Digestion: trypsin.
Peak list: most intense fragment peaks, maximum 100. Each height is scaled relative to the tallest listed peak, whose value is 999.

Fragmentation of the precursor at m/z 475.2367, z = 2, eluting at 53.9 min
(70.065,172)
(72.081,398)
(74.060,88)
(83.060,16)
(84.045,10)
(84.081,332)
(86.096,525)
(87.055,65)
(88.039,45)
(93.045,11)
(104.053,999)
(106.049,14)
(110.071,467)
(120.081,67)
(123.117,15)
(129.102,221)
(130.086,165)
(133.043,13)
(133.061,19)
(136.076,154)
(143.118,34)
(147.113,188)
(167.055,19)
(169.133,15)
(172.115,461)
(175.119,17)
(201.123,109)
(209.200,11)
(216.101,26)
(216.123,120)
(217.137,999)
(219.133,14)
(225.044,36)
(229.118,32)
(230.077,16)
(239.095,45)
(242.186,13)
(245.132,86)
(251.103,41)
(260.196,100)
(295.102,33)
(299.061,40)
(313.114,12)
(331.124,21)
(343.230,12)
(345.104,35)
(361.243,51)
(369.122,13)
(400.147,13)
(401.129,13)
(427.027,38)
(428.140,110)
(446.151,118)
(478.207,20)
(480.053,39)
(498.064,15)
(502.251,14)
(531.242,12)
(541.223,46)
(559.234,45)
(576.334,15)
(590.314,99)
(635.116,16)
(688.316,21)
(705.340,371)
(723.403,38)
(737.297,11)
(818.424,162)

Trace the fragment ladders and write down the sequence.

The neutral mass is 948.459 Da for the 2+ precursor at m/z 475.2367.

Take water plus a proton (19.018) as the start and read the y series from the C-terminus:
y1 147.113: +128.095 = K
y2 260.196: +113.083 = L/I
y3 361.243: +101.047 = T
y5 590.314: +229.071 = possibly D + N (order not shown)
y6 705.340: +115.026 = D
y7 818.424: +113.084 = L/I
What is left from the last y ion to MH+: 131.04 = M

Reading, N- to C-terminus: MLD{229.071}TLK (unresolved stretches are given as masses). Any L could be I.

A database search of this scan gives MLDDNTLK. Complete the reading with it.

The gap of 229.071 is DN, calculated 229.070.
The peptide's calculated mass is 948.459 Da.

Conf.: 0.99
Fragment assignments: imm. T = 74.060; imm. K-NH3 = 84.081; imm. L/I = 86.096; imm. N = 87.055; imm. D = 88.039; imm. M = 104.053; y(1)-H2O = 129.102; y(1)-NH3 = 130.086; y(1) = 147.113; internal LD-CO = 201.123; a(2) = 217.137; internal LD = 229.118; internal DN = 230.077; y(2)-H2O = 242.186; b(2) = 245.132; y(2) = 260.196; internal DNT-H2O = 313.114; internal DNT = 331.124; y(3)-H2O = 343.230; internal DDN = 345.104; y(3) = 361.243; internal DDNT = 446.151; y(5) = 590.314; y(6)-NH3 = 688.316; y(6) = 705.340; y(7) = 818.424